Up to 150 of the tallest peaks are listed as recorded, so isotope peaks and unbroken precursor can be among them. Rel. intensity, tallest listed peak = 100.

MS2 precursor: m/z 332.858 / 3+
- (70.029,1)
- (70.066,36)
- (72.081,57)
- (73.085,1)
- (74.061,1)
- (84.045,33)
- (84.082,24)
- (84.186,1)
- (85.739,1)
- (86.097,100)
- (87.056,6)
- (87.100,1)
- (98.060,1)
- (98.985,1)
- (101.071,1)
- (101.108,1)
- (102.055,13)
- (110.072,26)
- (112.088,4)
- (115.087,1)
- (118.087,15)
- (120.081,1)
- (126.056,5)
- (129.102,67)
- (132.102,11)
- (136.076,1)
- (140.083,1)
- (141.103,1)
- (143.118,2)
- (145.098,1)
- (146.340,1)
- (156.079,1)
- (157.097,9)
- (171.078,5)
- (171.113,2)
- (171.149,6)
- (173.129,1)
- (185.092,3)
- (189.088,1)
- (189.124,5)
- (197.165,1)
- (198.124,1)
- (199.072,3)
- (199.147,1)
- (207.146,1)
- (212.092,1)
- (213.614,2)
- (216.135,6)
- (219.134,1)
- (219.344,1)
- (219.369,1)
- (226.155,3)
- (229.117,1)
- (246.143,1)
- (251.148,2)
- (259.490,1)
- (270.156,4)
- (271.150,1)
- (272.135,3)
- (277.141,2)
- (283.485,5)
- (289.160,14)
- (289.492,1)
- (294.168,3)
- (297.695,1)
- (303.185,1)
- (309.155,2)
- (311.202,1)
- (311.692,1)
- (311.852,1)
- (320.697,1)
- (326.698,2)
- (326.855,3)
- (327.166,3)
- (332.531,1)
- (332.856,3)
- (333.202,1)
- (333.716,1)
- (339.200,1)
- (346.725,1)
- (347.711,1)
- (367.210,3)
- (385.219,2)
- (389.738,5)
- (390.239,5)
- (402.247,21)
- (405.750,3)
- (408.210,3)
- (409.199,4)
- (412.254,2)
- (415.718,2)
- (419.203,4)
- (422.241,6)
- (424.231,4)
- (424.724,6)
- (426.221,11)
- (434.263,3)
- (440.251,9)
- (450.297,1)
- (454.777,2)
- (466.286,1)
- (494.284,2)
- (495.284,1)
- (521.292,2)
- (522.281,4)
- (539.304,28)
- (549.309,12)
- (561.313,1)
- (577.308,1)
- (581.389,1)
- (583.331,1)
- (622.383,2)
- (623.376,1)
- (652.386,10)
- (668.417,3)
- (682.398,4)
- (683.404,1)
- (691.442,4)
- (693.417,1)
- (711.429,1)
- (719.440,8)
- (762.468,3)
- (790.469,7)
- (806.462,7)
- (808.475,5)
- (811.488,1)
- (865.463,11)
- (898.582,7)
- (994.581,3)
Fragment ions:
- 132.10: y1
- 246.14: y2
- 402.25: y3
- 539.30: y4
- 270.16: y4²⁺
- 652.39: y5
- 326.70: y5²⁺
- 434.26: y7²⁺
- 865.46: b7
- 229.12: y2-NH3
- 385.22: y3-NH3
- 521.29: y4-H2O
- 522.28: y4-NH3
- 199.07: b2-H2O
- 327.17: b3-H2O
- 440.25: b4-H2O
- 577.31: b5-H2O
- 289.16: b5-H2O²⁺
- 367.21: b6-H2O²⁺
- 424.23: b7-H2O²⁺
- 424.72: b7-NH3²⁺
- 102.06: a1
- 189.09: a2
- 326.86: parent-H2O³⁺
- 332.86: parent³⁺
- 408.21: int HRN
- 84.05: immonium E-H2O
- 84.08: immonium K-NH3
- 86.10: immonium L/I
- 87.06: immonium N
- 101.11: immonium K
- 110.07: immonium H
- 112.09: immonium R-NH3
- 87.10: immonium L/I iso1
Candidates, best first:
1) ESKLHRNL (very strong)
Elemental formula: C42H73N15O13; Intensity explained: 47%; Bond coverage: 6 of 7; Order taken from the database: S2-K3

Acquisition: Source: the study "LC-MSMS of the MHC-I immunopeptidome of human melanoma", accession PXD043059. This one is from Homo sapiens. Sample details: extract: MHC class I immunoprecipitated peptides. Digestion protocol: none (no protease). The mass spectrometer was orbitrap.